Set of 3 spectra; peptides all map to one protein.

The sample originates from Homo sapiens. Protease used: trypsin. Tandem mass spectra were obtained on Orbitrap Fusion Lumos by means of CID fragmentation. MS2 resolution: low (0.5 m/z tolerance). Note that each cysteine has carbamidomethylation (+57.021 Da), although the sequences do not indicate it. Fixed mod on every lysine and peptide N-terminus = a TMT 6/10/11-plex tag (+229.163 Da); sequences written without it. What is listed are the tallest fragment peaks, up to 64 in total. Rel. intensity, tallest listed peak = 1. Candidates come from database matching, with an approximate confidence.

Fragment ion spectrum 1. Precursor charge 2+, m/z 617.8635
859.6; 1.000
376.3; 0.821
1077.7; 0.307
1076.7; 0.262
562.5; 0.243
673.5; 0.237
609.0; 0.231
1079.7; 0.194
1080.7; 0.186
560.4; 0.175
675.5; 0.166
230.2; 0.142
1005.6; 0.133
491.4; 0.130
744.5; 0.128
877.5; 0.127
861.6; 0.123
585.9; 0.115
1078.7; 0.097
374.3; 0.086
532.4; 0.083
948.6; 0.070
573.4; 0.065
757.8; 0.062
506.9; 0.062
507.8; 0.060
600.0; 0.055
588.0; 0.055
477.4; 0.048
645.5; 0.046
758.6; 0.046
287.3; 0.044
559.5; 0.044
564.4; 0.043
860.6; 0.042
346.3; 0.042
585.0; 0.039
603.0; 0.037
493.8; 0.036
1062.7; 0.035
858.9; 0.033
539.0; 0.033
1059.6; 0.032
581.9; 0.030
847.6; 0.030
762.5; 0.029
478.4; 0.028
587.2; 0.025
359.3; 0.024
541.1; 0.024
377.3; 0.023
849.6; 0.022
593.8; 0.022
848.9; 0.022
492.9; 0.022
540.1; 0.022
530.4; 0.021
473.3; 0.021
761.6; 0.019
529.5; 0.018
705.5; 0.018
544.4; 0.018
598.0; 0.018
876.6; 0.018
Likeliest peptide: GSWLADK 0.99
Explained peaks: 287.3 (b1), 346.3 (a2), 359.3 (y1-NH3), 374.3 (b2), 376.3 (y1), 377.3 (y1+i), 473.3 (y2-H2O), 491.4 (y2), 532.4 (a3), 544.4 (y3-H2O), 560.4 (b3), 562.5 (y3), 609.0 (prec-H2O^2), 645.5 (a4), 673.5 (b4), 675.5 (y4), 744.5 (b5), 859.6 (b6), 860.6 (b6+i), 861.6 (y5), 948.6 (y6)

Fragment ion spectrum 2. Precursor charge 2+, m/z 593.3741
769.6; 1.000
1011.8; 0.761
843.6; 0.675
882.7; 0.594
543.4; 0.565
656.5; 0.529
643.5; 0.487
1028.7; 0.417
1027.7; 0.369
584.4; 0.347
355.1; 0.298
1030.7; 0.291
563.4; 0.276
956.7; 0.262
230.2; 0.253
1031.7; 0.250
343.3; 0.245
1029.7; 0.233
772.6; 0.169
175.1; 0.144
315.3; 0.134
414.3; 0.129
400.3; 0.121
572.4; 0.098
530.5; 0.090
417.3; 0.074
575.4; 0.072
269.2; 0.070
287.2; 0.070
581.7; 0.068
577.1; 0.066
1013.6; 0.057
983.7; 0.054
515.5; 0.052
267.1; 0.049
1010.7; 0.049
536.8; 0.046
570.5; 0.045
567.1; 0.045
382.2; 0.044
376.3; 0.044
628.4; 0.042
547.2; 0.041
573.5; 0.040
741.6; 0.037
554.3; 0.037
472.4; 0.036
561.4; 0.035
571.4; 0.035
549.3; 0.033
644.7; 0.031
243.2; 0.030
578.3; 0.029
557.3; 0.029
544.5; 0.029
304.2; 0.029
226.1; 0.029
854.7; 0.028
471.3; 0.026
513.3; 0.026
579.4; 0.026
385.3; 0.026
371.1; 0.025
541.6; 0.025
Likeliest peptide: LAELLLER 0.99
Explained peaks: 175.1 (y1), 287.2 (y2-NH3), 304.2 (y2), 315.3 (a1), 343.3 (b1), 400.3 (y3-NH3), 414.3 (b2), 417.3 (y3), 513.3 (y4-NH3), 515.5 (a3), 530.5 (y4), 543.4 (b3), 544.5 (b3+i), 584.4 (prec-H2O^2), 643.5 (y5), 644.7 (y5+i), 656.5 (b4), 741.6 (a5), 769.6 (b5), 772.6 (y6), 843.6 (y7), 854.7 (a6), 882.7 (b6), 983.7 (a7), 1011.8 (b7)

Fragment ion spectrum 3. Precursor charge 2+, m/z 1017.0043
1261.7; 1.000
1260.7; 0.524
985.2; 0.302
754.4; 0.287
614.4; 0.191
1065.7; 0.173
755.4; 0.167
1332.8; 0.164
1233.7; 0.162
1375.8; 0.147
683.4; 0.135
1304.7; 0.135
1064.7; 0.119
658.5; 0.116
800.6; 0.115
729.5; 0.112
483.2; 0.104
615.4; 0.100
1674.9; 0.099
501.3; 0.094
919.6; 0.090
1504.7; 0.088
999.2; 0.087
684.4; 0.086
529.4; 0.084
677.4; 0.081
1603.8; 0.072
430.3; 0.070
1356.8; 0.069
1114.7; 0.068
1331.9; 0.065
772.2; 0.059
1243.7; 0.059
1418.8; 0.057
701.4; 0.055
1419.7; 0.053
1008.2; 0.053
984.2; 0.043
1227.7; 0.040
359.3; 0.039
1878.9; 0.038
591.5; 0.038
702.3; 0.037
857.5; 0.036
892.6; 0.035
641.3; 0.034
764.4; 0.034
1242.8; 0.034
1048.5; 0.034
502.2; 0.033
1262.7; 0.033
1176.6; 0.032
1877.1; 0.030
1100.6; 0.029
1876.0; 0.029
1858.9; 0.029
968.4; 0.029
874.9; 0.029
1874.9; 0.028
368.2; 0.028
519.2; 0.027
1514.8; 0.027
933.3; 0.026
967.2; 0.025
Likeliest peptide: EAVEAAGQELESASQER 0.99
Explained peaks: 359.3 (b1), 430.3 (b2), 501.3 (y4-H2O or a3), 519.2 (y4), 529.4 (b3), 658.5 (b4), 677.4 (y6), 729.5 (b5), 800.6 (b6), 857.5 (b7), 919.6 (y8), 1008.2 (prec-H2O^2), 1048.5 (y9), 1114.7 (b9), 1176.6 (y10), 1227.7 (b10), 1233.7 (y11), 1304.7 (y12), 1356.8 (b11), 1375.8 (y13), 1504.7 (y14), 1514.8 (b13), 1603.8 (y15), 1674.9 (y16), 1858.9 (b16)

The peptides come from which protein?
Coiled-coil domain-containing protein 88B (CCDC88B, A6NC98).

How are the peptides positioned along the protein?
LAELLLER (227-234), EAVEAAGQELESASQER (795-811), GSWLADK (1313-1319).

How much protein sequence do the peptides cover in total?
32 of 1476 residues; coverage 2%.